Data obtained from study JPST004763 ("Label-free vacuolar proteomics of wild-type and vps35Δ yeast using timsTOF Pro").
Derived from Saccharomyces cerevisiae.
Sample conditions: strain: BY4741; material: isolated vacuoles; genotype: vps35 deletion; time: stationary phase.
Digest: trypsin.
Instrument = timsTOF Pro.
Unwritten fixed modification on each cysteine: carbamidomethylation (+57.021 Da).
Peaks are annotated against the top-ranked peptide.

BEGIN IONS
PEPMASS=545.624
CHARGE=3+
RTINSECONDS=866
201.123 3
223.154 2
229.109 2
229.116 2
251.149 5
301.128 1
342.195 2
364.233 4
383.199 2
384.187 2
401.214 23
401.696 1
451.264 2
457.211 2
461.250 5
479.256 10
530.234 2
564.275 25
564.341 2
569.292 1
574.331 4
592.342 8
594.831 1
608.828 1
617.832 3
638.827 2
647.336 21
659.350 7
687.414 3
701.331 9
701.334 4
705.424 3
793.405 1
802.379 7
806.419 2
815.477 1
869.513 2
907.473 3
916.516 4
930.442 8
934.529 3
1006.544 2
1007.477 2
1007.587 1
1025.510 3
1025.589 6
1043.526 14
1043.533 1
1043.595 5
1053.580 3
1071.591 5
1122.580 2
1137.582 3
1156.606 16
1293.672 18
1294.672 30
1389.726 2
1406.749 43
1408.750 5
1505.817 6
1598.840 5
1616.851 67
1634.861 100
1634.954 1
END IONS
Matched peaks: 401.214 [y3 +PER]; 564.275 [y4 +Y]; 701.334 [y5 +H]; 802.379 [y6 +T]; 401.696 [y6^2]; 930.442 [y7 +Q]; 1043.526 [y8 +L]; 1156.606 [y9 +I]; 1293.672 [y10 +H]; 647.336 [y10^2]; 1406.749 [y11 +L]; 1505.817 [y12 +V]; 229.116 [b2 +EV]; 479.256 [b4 +LH]; 592.342 [b5 +I]; 705.424 [b6 +L]; 934.529 [b8 +QT]; 1071.591 [b9 +H]; 617.832 [b10^2 +Y]; 383.199 [y3-18]; 384.187 [y3-17]; 457.211 [y7-17^2]; 1025.510 [y8-18]; 638.827 [y10-17^2]; 1389.726 [y11-17]; 461.250 [b4-18]; 574.331 [b5-18]; 687.414 [b6-18]; 815.477 [b7-18]; 916.516 [b8-18]; 1053.580 [b9-18]; 608.828 [b10-18^2]; 201.123 [a2]; 451.264 [a4]; 1043.595 [a9]; 1634.861 [p]; 223.154 [int. LH-28]; 251.149 [int. LH]; 301.128 [int. HY]; 364.233 [int. LHI]; 530.234 [int. QTHY]
Top hit: EVLHILQTHYPER (confidence 0.99)
Modifications: none
Formula: C74H115N21O21
Calculated monoisotopic mass: 1633.8576 Da
Bonds covered: 10 of 12
Protein: Phosphatidylinositol transfer protein PDR16 (PDR16, P53860)
Position in protein: 224-236
Stretches of unproven order: P11-R13